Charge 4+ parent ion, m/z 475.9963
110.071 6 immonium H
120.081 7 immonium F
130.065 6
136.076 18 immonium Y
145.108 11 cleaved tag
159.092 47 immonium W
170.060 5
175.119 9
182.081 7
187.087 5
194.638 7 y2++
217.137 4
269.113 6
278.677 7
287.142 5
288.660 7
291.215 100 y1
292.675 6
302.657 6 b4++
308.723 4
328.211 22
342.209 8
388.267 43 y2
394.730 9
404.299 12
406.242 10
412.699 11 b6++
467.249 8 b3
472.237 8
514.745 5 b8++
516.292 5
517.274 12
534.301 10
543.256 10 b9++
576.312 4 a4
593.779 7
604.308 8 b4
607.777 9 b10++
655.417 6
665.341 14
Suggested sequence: (+144.10)-GHQHYGFGGEIWPK(+144.10) [99%]
Modified residues: an iTRAQ 4-plex tag on the N-terminus and an iTRAQ 4-plex tag on K14
Calculated mass: 1899.9624 Da
Precursor error: -3.3 ppm
Matched intensity: 61%
Cleavages seen: 8 of 13
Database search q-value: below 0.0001
Species: Mus musculus
Order not shown by the fragments: G1-Q3, Y5-G6, F7-G8, I11-W12

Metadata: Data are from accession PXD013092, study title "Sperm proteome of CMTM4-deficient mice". The sample derives from Mus musculus. Recorded for this sample: material: sperm; itraq mix: Cmtm4 knockout and wild type. The protease used was trypsin. Source instrument: Q Exactive.